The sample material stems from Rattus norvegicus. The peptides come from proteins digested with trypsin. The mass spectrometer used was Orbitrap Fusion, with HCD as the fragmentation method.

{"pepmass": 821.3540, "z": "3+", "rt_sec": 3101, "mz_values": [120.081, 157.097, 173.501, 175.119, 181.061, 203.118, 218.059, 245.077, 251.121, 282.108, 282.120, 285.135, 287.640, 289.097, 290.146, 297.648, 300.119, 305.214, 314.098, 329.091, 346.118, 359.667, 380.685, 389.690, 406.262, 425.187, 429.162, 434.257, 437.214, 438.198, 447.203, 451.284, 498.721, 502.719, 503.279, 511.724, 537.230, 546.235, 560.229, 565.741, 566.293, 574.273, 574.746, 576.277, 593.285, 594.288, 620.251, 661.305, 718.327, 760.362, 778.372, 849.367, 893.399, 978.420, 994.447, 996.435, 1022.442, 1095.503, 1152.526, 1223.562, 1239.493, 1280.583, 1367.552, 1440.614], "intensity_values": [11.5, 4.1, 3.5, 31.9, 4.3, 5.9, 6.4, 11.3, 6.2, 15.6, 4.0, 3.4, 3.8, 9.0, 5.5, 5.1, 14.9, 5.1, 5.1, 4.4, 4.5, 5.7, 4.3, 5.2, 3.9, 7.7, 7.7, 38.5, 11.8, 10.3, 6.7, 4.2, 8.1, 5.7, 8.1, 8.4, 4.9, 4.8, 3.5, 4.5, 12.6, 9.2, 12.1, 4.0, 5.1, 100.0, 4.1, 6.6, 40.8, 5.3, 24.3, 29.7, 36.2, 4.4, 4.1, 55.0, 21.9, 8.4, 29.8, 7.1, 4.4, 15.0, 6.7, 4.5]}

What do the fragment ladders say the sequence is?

The precursor ion (m/z 821.3540, charge 3+) has a neutral mass of 2461.040 Da.

y ions: C-terminus first, starting mass water plus a proton (19.018):
y1 175.119: +156.101 = R
y2 290.146: +115.027 = D
y3 437.214: +147.068 = F
y4 574.273: +137.059 = H
y5 661.305: +87.032 = S
y6 718.327: +57.022 = G
y7 849.367: +131.040 = M
y8 996.435: +147.068 = F
y9 1095.503: +99.068 = V
y10 1152.526: +57.023 = G
y11 1223.562: +71.036 = A
y12 1280.583: +57.021 = G
y13 1440.614: +160.031 = C(+57.02)
How far from the last y ion to MH+? 1021.43 = a gap, not read here

b ions read from the N-terminal end; the starting point is a proton (1.007):
b1 434.257: +433.250 = E with the terminal +304.21
b2 594.288: +160.031 = C(+57.02)
b4 778.372: +184.084 = possibly P + S
b5 893.399: +115.027 = D
b6 1022.442: +129.043 = E
b8 1239.493: +217.051 = possibly C(+57.02) + G
b(n) 1367.552: +128.059 = possibly Q, or A + G

These steps get as far as (tmtpro)-EC(cam)[184.084]DEC(cam)GAGVFMGSHFDR, leaving the gaps open.

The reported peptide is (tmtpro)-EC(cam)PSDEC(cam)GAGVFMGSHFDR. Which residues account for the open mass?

PS weighs 184.085, for the gap of 184.084.
The peptide's calculated mass is 2461.042 Da.

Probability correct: 0.99
Interpreted peaks:
* 594.288 = b2
* 996.435 = y8
* 718.327 = y6
* 434.257 = b1
* 893.399 = b5
* 175.119 = y1
* 1152.526 = y10
* 849.367 = y7
* 778.372 = b4
* 1022.442 = b6
* 282.108 = int. PSD-H2O
* 1280.583 = y12
* 300.119 = int. PSD
* 566.293 = a2
* 437.214 = y3
* 120.081 = immonium F
* 245.077 = int. DE
* 574.273 = y4
* 289.097 = int. C(cam)GA
* 1095.503 = y9
* 498.721 = y8^2
* 429.162 = int. PSDE
* 425.187 = y7^2
* 1223.562 = y11
* 1367.552 = b10
* 661.305 = y5
* 218.059 = int. C(cam)G
* 359.667 = y6^2
* 290.146 = y2
* 760.362 = b4-H2O
* 305.214 = cleaved tag
* 1440.614 = y13
* 346.118 = int. C(cam)GAG
* 1239.493 = b8
* 978.420 = y8-H2O
* 157.097 = int. GV
* 994.447 = a6
* 576.277 = b2-H2O
* 282.120 = int. GSH
* 406.262 = a1
* 287.640 = y4^2
* 285.135 = int. HF